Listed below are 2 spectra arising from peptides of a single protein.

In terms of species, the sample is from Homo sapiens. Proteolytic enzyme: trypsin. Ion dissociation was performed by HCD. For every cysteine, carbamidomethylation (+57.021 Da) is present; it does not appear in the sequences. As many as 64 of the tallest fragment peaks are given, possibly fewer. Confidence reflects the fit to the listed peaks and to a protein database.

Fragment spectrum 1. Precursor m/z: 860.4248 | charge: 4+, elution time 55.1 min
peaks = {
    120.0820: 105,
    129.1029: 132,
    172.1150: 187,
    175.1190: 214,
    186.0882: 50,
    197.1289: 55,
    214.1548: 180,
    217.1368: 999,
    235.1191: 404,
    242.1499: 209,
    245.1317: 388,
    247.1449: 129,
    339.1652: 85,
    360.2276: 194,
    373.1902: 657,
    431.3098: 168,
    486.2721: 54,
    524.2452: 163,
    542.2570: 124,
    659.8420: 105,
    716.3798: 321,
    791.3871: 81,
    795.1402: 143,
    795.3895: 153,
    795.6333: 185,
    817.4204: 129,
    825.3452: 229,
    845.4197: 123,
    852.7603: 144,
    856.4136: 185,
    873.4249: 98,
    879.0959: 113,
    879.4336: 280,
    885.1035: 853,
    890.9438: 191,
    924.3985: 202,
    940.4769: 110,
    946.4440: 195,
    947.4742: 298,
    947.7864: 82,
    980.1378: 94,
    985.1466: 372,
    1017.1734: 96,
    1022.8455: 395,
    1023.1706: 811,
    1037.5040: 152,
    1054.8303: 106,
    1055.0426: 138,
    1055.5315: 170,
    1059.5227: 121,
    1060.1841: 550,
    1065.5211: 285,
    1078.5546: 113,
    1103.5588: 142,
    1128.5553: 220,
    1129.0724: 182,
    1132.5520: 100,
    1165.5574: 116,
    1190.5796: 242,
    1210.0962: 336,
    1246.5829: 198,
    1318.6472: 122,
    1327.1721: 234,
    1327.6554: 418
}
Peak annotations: 217.1368 = a2+ | 885.1035 = y22+++ | 373.1902 = b3+ | 235.1191 = internal PH | 1022.8455 = y26+++ | 245.1317 = b2+ | 985.1466 = y25+++ | 1210.0962 = y20++ | 716.3798 = y12++ | 947.4742 = y8+ | 1065.5211 = y27+++ | 879.4336 = b23+++ | 1190.5796 = y10+ | 1327.1721 = y22++ | 1128.5553 = y19++ | 175.1190 = y1+ | 242.1499 = internal LQ | 1246.5829 = b21++ | 890.9438 = y15++ | 214.1548 = internal LQ-CO | 431.3098 = y3+ | 852.7603 = y21+++ | 1055.0426 = y18++ | 247.1449 = internal VF | 817.4204 = y14++ | 1318.6472 = y11+ | 1059.5227 = y9-NH3+ | 1165.5574 = b10-H2O+ | 940.4769 = y16++ | 659.8420 = y11++ | 120.0820 = imm. F | 486.2721 = b4+ | 186.0882 = internal NA
Peptide candidates:
  MLQINADPHYFTQVFSDLKNESGQEDKKR - 0.99

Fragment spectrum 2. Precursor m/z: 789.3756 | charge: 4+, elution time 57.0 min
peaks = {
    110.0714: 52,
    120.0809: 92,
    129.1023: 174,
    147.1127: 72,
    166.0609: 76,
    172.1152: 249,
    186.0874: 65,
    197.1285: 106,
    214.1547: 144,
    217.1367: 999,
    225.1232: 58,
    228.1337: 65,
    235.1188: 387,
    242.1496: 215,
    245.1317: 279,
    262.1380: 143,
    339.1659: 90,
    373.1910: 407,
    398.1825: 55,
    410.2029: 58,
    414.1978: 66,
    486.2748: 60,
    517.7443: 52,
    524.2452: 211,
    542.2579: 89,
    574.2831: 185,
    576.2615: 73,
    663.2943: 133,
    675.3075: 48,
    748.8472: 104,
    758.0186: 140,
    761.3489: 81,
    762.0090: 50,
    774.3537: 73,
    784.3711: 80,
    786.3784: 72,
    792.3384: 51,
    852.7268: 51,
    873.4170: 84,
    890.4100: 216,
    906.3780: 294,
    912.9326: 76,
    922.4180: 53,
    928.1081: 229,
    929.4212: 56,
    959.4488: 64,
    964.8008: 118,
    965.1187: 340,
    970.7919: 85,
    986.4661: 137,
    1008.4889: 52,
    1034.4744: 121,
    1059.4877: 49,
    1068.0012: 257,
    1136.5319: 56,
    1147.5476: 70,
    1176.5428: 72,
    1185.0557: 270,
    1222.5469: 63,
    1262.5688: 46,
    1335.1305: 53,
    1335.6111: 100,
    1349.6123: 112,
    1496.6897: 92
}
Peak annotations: 217.1367 = a2+ | 373.1910 = b3+ | 235.1188 = internal PH | 965.1187 = b25+++ | 906.3780 = y8+ | 245.1317 = b2+ | 1185.0557 = y20++ | 1068.0012 = y18++ | 928.1081 = y24+++ | 890.4100 = y23+++ | 242.1496 = internal LQ | 574.2831 = y10++ | 129.1023 = y1-H2O+ | 214.1547 = internal LQ-CO | 262.1380 = y2+ | 758.0186 = y19+++ | 986.4661 = y17++ | 663.2943 = y6+ | 1034.4744 = y9+ | 1349.6123 = y12+ | 748.8472 = y13++ | 120.0809 = imm. F | 1496.6897 = y13+ | 970.7919 = y25+++ | 912.9326 = y16++ | 774.3537 = internal PHYFTQ | 576.2615 = y5+ | 1176.5428 = y20-NH3++ | 786.3784 = b7+ | 147.1127 = y1+ | 1147.5476 = y10+ | 414.1978 = internal INAD | 186.0874 = internal NA | 228.1337 = internal IN | 486.2748 = b4+ | 1136.5319 = y19++ | 398.1825 = internal PHY | 517.7443 = y9++ | 1008.4889 = y26+++ | 110.0714 = imm. H | 792.3384 = y7+ | 1059.4877 = y18-NH3++ | 675.3075 = y12++
Peptide candidates:
  MLQINADPHYFTQVFSDLKNESGQEDK - 0.99

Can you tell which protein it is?
Cyclin-dependent kinase 5 activator 1 (CDK5R1, Q15078).

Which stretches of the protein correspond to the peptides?
MLQINADPHYFTQVFSDLKNESGQEDK (272-298), MLQINADPHYFTQVFSDLKNESGQEDKKR (272-300).

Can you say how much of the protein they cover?
Coverage = 29/307 residues = 9%.